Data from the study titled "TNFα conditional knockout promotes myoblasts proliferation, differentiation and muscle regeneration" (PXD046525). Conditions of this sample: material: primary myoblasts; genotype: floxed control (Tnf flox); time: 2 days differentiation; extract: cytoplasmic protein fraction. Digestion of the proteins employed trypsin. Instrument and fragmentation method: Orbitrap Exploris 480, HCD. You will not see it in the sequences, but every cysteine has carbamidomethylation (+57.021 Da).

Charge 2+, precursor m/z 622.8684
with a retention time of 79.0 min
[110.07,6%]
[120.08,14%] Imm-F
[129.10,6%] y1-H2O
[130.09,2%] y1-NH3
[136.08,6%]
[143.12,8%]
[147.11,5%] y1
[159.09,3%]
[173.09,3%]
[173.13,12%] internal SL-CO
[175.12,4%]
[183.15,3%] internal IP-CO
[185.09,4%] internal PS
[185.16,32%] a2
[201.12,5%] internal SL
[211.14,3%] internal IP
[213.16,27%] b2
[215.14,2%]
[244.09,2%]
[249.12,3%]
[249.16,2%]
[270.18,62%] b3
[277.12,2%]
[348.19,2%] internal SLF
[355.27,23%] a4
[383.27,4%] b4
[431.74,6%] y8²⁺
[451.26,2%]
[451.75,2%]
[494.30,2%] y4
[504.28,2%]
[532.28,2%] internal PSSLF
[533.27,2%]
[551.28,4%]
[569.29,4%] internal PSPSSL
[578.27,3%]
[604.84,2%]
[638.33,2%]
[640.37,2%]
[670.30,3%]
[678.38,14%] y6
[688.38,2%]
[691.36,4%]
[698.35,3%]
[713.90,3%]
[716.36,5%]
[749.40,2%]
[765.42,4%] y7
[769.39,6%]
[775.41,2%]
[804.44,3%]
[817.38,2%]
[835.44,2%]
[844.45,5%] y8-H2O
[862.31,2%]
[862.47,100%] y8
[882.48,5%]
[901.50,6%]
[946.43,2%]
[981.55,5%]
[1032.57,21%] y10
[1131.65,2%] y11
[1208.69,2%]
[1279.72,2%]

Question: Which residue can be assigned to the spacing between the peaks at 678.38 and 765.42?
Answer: With a residue mass of 87.03, serine (S) matches the gap of 87.04.

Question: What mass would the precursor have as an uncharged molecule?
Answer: 1243.722 Da, found by subtracting 1.00728 from the m/z and multiplying the difference by 2.

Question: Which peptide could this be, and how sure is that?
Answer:
#1 IVGIPSPSSLFK, probability 0.99
Likely also present: EATEKEFEPLLNWMK [z=3] - y4 578.27, y5 691.36, y6 804.44, y7 901.50